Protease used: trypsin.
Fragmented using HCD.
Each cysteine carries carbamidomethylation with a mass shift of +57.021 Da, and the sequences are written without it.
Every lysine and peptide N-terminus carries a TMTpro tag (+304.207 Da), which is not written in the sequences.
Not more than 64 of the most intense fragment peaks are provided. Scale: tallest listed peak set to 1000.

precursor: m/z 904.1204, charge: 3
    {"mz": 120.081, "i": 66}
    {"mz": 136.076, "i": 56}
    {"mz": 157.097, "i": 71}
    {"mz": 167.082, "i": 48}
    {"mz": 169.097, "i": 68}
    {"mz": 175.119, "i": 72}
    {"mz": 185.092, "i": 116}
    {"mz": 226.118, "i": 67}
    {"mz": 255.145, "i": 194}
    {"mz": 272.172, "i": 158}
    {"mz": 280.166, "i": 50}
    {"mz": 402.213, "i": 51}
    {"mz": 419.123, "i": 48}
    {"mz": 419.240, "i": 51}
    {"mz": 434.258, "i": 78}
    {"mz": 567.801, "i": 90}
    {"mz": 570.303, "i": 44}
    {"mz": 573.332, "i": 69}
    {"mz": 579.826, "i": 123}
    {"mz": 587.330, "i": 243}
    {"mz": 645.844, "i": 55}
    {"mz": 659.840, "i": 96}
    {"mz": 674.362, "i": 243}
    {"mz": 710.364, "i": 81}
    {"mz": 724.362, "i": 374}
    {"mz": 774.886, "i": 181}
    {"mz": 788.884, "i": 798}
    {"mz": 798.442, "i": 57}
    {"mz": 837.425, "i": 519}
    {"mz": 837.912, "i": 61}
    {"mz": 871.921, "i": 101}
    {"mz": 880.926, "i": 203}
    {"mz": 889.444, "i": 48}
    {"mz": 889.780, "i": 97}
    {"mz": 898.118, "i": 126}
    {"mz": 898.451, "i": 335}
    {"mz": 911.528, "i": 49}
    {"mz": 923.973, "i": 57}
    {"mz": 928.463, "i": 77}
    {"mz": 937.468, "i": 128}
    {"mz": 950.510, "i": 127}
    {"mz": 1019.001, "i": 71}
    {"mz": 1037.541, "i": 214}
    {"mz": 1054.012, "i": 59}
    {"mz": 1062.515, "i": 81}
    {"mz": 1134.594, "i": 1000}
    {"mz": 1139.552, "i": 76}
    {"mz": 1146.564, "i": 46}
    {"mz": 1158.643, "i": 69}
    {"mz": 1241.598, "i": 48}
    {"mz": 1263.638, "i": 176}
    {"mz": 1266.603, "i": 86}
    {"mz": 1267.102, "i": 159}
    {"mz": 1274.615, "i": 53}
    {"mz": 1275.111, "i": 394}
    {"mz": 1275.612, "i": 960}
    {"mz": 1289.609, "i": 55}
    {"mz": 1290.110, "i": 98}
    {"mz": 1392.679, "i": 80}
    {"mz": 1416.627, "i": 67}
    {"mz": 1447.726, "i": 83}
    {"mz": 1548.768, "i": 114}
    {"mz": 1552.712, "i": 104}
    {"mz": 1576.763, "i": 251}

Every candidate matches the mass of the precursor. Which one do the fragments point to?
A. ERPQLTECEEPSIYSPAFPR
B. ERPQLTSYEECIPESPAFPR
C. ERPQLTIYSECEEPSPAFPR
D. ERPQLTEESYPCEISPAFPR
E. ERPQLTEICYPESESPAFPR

A, i.e. ERPQLTECEEPSIYSPAFPR. Matched b and y ion counts: 26 for A, 10 for B, 9 for C, 12 for D and 13 for E.

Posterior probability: 99%
Fragment ions: 175.119 (y1); 272.172 (y2); 419.240 (y3); 587.330 (y5); 674.362 (y6); 837.425 (y7); 950.510 (y8); 1037.541 (y9); 1134.594 (y10); 567.801 (y10^2+); 1263.638 (y11); 1392.679 (y12); 1552.712 (y13); 434.258 (b1); 1158.643 (b7); 579.826 (b7^2+); 659.840 (b8^2+); 1447.726 (b9); 724.362 (b9^2+); 1576.763 (b10); 788.884 (b10^2+); 880.926 (b12^2+); 937.468 (b13^2+); 1019.001 (b14^2+); 1062.515 (b15^2+); 1146.564 (b17^2+); 255.145 (y2-17); 402.213 (y3-17); 570.303 (y5-17); 573.332 (b2-17); 798.442 (b4-17); 911.528 (b5-17); 871.921 (b12-18^2+); 928.463 (b13-18^2+); 1054.012 (b15-17^2+); 1548.768 (a10); 898.118 (precursor-18^3+); 898.451 (precursor-17^3+); 157.097 (internal PS-28); 167.082 (internal PS-18); 169.097 (internal PA); 185.092 (internal PS); 226.118 (internal PQ); 419.123 (internal ECE); 120.081 (immonium F); 136.076 (immonium Y)